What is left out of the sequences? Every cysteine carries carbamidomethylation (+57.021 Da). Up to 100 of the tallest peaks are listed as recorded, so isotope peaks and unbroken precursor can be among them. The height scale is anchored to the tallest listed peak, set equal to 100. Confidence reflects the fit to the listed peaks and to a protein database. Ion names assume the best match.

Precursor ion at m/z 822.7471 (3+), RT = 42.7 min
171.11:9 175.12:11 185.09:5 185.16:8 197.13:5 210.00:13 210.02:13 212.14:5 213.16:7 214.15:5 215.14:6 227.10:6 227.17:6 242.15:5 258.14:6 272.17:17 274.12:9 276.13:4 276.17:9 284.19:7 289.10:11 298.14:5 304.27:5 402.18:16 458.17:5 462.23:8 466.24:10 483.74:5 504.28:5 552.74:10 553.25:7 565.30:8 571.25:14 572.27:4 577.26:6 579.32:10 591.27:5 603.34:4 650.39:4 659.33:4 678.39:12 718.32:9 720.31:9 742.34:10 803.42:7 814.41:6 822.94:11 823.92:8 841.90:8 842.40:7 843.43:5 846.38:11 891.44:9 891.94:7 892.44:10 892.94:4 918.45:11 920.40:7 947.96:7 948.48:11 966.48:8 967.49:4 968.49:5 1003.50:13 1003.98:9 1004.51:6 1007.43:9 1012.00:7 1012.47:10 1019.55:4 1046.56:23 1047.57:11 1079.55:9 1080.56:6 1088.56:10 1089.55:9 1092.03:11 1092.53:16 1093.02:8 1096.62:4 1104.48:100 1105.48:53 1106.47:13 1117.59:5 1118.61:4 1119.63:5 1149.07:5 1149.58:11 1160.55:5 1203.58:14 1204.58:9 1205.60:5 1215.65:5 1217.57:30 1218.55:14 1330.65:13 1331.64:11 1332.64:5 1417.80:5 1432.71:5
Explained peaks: 171.11 b2, 175.12 y1, 276.17 y2, 284.19 b3, 402.18 internal LCQ, 462.23 y4, 552.74 y10^2+, 553.25 y10^2+ M+1, 591.27 y5, 720.31 y6, 841.90 y16^2+, 842.40 y16^2+ M+1, 891.44 y17^2+, 891.94 y17^2+ M+1, 892.44 y17^2+ M+2, 892.94 y17^2+ M+3, 920.40 y8, 947.96 y18^2+, 1003.50 y19-17^2+, 1007.43 y9, 1012.00 y19^2+, 1092.03 y20^2+, 1092.53 y20^2+ M+1, 1093.02 y20^2+ M+2, 1104.48 y10, 1105.48 y10 M+1, 1217.57 y11, 1330.65 y12
Proposed peptides:
1) GILCQLVGGTHLLPSAEEEGETR [high]
Elemental formula: C104H172N30O37S
Backbone bonds with an ion: 16 of 22
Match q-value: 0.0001

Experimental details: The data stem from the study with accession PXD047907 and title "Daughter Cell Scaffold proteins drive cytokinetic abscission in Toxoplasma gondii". The sample was sourced from Toxoplasma gondii GT1. The sample: material: tachyzoites. Digested with trypsin. Instrument used: Q Exactive.